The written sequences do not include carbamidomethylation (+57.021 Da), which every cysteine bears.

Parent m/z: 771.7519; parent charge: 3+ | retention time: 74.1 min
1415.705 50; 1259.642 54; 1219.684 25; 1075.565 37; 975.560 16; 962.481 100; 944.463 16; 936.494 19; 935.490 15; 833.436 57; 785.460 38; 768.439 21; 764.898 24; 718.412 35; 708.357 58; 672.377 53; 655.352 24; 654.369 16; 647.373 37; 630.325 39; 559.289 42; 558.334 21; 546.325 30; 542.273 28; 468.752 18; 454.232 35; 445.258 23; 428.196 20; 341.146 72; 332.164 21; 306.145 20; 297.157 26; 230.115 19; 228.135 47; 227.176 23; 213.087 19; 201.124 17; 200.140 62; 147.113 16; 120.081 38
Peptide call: NLSMLIILPDQIEDATTGLQK (confidence 0.99)
Modifications: none
Molecular formula: C101H173N25O34S
Calculated monoisotopic mass: 2312.2297 Da
Precursor mass error: +1.8 ppm
Matched intensity: 75%
Cleavages seen: 12 of 20
Observed mass: 2312.234 Da
Explained peaks: y1 147.113; a2 200.140; internal LS 201.124; internal PD 213.087; internal LI 227.176; b2 228.135; b3-H2O 297.157; internal LSM 332.164; internal PDQ 341.146; b4-H2O 428.196; internal LPDQ 454.232; y5 546.325; b5 559.289; y6 647.373; b6-H2O 654.369; b6-NH3 655.352; b6 672.377; y13^2 708.357; y7 718.412; y14^2 764.898; b7-NH3 768.439; b7 785.460; y8 833.436; y9-H2O 944.463; y9 962.481; y10 1075.565; y13 1415.705

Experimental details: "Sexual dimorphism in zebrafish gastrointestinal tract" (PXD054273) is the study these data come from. Material from Danio rerio was analysed. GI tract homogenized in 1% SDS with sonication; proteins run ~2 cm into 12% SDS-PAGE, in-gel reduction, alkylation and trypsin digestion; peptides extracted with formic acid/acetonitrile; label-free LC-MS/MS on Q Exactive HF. Sample details: material: gastrointestinal tract. Proteins were digested with trypsin. Acquired on Q Exactive HF with HCD.